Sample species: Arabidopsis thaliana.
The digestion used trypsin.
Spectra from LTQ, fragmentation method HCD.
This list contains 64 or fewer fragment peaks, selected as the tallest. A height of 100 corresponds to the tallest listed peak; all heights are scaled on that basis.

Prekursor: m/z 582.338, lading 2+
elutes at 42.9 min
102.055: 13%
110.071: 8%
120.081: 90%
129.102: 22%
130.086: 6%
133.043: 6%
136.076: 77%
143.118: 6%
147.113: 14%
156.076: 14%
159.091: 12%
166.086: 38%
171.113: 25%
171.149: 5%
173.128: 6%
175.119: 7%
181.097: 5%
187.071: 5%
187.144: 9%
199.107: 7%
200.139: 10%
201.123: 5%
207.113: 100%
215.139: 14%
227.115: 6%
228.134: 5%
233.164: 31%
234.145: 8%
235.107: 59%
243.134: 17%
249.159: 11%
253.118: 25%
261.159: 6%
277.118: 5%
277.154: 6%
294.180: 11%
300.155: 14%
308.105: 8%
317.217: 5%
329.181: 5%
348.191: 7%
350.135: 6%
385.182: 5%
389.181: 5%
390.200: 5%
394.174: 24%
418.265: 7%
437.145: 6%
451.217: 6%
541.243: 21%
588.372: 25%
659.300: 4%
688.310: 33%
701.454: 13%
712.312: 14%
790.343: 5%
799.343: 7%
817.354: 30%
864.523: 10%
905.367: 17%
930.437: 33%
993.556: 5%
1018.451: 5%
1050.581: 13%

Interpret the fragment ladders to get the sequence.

For precursor m/z 582.338 and charge 2+: neutral mass 1162.661 Da.

y series, reading in from the C-terminus, initial value water plus a proton (19.018):
y1 147.113: +128.095 = K
y3 317.217: +170.104 = possibly A + V, or G + L/I (order not shown)
y4 418.265: +101.048 = T
y6 588.372: +170.107 = possibly A + V, or G + L/I (order not shown)
y7 701.454: +113.082 = L/I
y8 864.523: +163.069 = Y
y9 993.556: +129.033 = E
y10 1050.581: +57.025 = G
Delta (MH+ - last y): 113.09 = L/I

The b ladder begins at 1.007 (a proton) and is read from the N-terminus:
b2 171.113: +170.106 = possibly A + V, or G + L/I (order not shown)
b3 300.155: +129.042 = E

Reading, N- to C-terminus: LGEYL<170.107>T<170.104>K (unresolved stretches are given as masses). Read L as L or I.

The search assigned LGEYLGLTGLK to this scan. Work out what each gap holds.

Gap 170.107 -> GL (170.106)
Gap 170.104 -> GL (170.106)
Whole peptide: calculated 1162.660 Da, measured 1162.661.

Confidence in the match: 0.99
Fragment matches:
| m/z | ion |
|---|---|
| 102.055 | imm(E) |
| 129.102 | y1-18 |
| 130.086 | y1-17 |
| 136.076 | imm(Y) |
| 143.118 | a2 |
| 147.113 | y1 |
| 171.113 | b2 |
| 300.155 | b3 |
| 317.217 | y3 |
| 329.181 | internal GLTG |
| 350.135 | internal GEY |
| 418.265 | y4 |
| 588.372 | y6 |
| 701.454 | y7 |
| 864.523 | y8 |
| 993.556 | y9 |
| 1050.581 | y10 |
Probable co-eluting peptide: AYLEFFC(cam)SK/2 at m/z 582.77, with y2 234.145, b2 235.107, b3 348.191, y3 394.174, y4 541.243, y5 688.310, y6 817.354, y7 930.437